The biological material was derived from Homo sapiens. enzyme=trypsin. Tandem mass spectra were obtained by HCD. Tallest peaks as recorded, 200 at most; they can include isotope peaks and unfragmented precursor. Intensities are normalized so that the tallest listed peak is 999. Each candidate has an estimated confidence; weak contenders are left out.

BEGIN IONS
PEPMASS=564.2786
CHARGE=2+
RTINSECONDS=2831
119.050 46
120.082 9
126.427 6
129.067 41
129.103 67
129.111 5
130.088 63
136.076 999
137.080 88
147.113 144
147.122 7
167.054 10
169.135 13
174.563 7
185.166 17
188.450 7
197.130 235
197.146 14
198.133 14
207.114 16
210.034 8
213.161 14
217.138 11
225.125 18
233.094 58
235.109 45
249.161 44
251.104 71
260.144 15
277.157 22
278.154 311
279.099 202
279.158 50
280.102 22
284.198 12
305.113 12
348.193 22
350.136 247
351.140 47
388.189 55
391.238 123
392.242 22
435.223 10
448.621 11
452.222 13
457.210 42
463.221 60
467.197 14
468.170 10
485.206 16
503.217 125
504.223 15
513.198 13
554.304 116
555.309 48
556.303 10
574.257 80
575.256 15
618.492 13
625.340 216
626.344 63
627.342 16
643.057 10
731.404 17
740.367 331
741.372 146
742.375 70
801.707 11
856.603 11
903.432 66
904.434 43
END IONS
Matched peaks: 129.10 [y1-H2O] | 130.09 [y1-NH3] | 136.08 [imm Y] | 137.08 [imm Y M+1] | 147.11 [y1] | 197.13 [a2] | 198.13 [a2 M+1] | 207.11 [b2-H2O] | 225.13 [b2] | 235.11 [internal-AY] | 249.16 [internal-IY-CO] | 251.10 [internal-YD-CO] | 260.14 [y2-H2O] | 277.16 [internal-IY] | 278.15 [y2] | 279.10 [internal-YD] | 279.16 [y2 M+1] | 280.10 [internal-YD M+1] | 348.19 [internal-AYI] | 350.14 [internal-YDA] | 351.14 [internal-YDA M+1] | 388.19 [b3] | 391.24 [y3] | 392.24 [y3 M+1] | 452.22 [y7++] | 463.22 [internal-IYDA] | 485.21 [b4-H2O] | 503.22 [b4] | 504.22 [b4 M+1] | 513.20 [internal-YDAY] | 554.30 [y4] | 555.31 [y4 M+1] | 574.26 [b5] | 575.26 [b5 M+1] | 625.34 [y5] | 626.34 [y5 M+1] | 627.34 [y5 M+2] | 740.37 [y6] | 741.37 [y6 M+1] | 742.38 [y6 M+2] | 903.43 [y7] | 904.43 [y7 M+1]
Proposed peptide: (-17.03)-QIYDAYIMK
Confidence in the match: secure, 99%
Runners-up: n/a
Mods: cyclisation to pyroglutamate on the N-terminus
Precursor mass error: +5.1 ppm
Intensity explained: 91%
Bonds covered: 7 of 8
Protein: G protein-coupled receptor kinase 3 (GRK3, P35626)
Protein positions: 107-115
Organism: Homo sapiens
Precursor neutral mass: 1126.543 Da